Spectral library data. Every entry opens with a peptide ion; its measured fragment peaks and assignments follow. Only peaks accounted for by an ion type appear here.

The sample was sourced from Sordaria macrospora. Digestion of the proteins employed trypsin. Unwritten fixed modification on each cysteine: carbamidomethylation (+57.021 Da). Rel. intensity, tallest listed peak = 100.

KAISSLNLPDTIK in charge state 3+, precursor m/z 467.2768
	130.0866[3.4] "y1-NH3"
	147.1127[9.7] "y1"
	183.1125[3.7] "b2-NH3"
	187.1443[3.6] "internal TI-CO"
	200.1389[8.0] "b2"
	201.1234[1.8] "internal IS"
	213.0867[7.8] "internal PD"
	215.1390[1.4] "internal TI"
	228.1346[4.3] "internal LN"
	260.1973[4.7] "y2"
	287.1651[12.9] "y5^2"
	295.2135[2.5] "b3-H2O"
	296.1241[9.0] "internal PDT-H2O"
	313.2228[5.8] "b3"
	314.1340[20.1] "internal PDT"
	361.2455[13.8] "y3"
	382.2442[3.8] "b4-H2O"
	400.2563[5.3] "b4"
	402.1978[3.9] "internal SSLN"
	427.2177[7.6] "internal LPDT"
	458.2589[1.6] "y4-H2O"
	469.2766[15.3] "b5-H2O"
	476.2706[12.3] "y4"
	487.2875[27.4] "b5"
	555.3113[6.9] "y5-H2O"
	572.3758[1.9] "a6"
	573.3244[100.0] "y5"
	582.3624[4.7] "b6-H2O"
	600.3705[19.7] "b6"
	686.4106[14.8] "y6"
	696.4033[4.1] "b7-H2O"
	697.3868[18.0] "b7-NH3"
	714.4139[42.1] "b7"
	783.4302[7.8] "y7-NH3"
	800.4538[15.7] "y7"
	810.4685[1.6] "b8-NH3"
	827.4991[1.4] "b8"
	896.5073[1.3] "y8-NH3"
ID confidence: 99%